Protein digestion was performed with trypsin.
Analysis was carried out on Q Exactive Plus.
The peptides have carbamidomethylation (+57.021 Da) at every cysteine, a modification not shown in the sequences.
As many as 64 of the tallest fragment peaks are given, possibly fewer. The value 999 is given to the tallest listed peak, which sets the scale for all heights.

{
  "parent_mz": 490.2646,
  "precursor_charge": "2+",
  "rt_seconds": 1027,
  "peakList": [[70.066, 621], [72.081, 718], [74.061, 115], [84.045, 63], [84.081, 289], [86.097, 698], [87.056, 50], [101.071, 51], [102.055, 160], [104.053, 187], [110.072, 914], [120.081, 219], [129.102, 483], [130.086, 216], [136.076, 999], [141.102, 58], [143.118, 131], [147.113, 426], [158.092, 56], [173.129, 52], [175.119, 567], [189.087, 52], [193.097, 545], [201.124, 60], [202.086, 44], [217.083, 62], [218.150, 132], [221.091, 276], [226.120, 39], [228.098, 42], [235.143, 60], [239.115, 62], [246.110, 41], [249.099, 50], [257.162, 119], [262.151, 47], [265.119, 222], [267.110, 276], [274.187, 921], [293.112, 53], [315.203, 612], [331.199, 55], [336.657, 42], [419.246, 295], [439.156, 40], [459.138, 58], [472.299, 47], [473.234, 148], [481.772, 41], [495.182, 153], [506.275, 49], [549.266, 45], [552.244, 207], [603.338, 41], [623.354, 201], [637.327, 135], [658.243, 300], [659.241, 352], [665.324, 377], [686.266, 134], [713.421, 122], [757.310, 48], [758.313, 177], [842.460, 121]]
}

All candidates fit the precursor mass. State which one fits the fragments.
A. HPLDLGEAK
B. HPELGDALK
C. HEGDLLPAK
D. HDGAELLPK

HEGDLLPAK, candidate C.

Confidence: almost certain
Assigned peaks: immonium P 70.07; immonium E-H2O 84.05; immonium K-NH3 84.08; immonium L/I 86.10; immonium E 102.06; immonium H 110.07; y1-H2O 129.10; y1-NH3 130.09; y1 147.11; y2-NH3 201.12; y2 218.15; a2 239.12; b2-H2O 249.10; b2 267.11; y3 315.20; b4 439.16; b5 552.24; a6 637.33; b6 665.32; y7 713.42; y8 842.46